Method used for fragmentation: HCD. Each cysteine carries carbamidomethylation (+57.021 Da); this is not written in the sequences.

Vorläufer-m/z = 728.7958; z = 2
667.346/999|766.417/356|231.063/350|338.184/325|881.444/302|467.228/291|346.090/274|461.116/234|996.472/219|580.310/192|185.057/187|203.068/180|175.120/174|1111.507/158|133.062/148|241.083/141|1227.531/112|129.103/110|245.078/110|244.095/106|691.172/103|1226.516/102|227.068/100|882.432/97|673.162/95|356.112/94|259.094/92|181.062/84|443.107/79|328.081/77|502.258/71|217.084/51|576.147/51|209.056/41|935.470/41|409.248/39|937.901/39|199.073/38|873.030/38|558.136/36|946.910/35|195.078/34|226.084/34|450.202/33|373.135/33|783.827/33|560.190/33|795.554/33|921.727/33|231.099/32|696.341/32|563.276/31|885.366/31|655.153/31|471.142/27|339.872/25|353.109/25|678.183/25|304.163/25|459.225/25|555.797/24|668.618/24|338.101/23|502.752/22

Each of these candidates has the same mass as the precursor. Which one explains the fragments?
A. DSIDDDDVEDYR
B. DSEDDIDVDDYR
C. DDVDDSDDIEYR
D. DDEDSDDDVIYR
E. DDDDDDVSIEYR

E, peptide DDDDDDVSIEYR. Ion matches (b and y): 3 for A, 3 for B, 7 for C, 4 for D and 15 for E.

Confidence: near certain
Assigned peaks: 667.346 y5, 766.417 y6, 231.063 b2, 338.184 y2, 881.444 y7, 467.228 y3, 346.090 b3, 461.116 b4, 996.472 y8, 580.310 y4, 203.068 a2, 175.120 y1, 1111.507 y9, 691.172 b6, 1226.516 y10, 673.162 b6-H2O, 443.107 b4-H2O, 328.081 b3-H2O, 576.147 b5, 558.136 b5-H2O, 450.202 y3-NH3